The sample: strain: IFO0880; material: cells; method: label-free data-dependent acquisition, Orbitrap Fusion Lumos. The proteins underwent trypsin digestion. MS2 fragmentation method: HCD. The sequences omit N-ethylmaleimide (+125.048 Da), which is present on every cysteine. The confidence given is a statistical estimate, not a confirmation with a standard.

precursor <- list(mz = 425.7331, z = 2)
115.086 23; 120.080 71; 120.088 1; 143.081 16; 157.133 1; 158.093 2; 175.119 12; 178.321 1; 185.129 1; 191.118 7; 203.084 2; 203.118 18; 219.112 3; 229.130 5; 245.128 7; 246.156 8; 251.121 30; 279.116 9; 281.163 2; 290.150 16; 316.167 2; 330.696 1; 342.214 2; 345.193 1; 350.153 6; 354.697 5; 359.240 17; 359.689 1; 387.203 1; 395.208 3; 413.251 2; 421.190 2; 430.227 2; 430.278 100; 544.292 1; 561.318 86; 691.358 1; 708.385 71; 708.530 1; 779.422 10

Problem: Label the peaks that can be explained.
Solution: 175.119 [y1 +R], 246.156 [y2 +A], 359.240 [y3 +L], 430.278 [y4 +A], 561.318 [y5 +M], 281.163 [y5^2], 708.385 [y6 +F], 354.697 [y6^2], 779.422 [y7 +A], 143.081 [b2 +AA], 290.150 [b3 +F], 421.190 [b4 +M], 158.093 [y1-17], 229.130 [y2-17], 342.214 [y3-17], 413.251 [y4-17], 544.292 [y5-17], 691.358 [y6-17], 115.086 [a2], 157.133 [internal AL-28], 185.129 [internal AL], 191.118 [internal AF-28], 203.084 [internal MA], 219.112 [internal AF], 251.121 [internal FM-28], 279.116 [internal FM], 316.167 [internal MAL], 350.153 [internal AFM], 387.203 [internal MALA], 120.080 [imm(F)]

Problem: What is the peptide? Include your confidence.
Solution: AAFMALAR
Confidence: almost certain

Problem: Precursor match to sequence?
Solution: The calculated m/z is 425.7338, so the error is -1.7 ppm.

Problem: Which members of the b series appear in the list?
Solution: b2, b3 and b4.

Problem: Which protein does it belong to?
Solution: RHTO0S18e00870g1_1 (RHTO0S_18e00870g, A0A061BKK4, Rhodotorula toruloides), residues 141 to 148; number of other genes with the same peptide: 3.

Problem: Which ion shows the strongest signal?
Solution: The peak at m/z 430.278 comes from y4, that is, the last 4 residues (ALAR), charge 1+.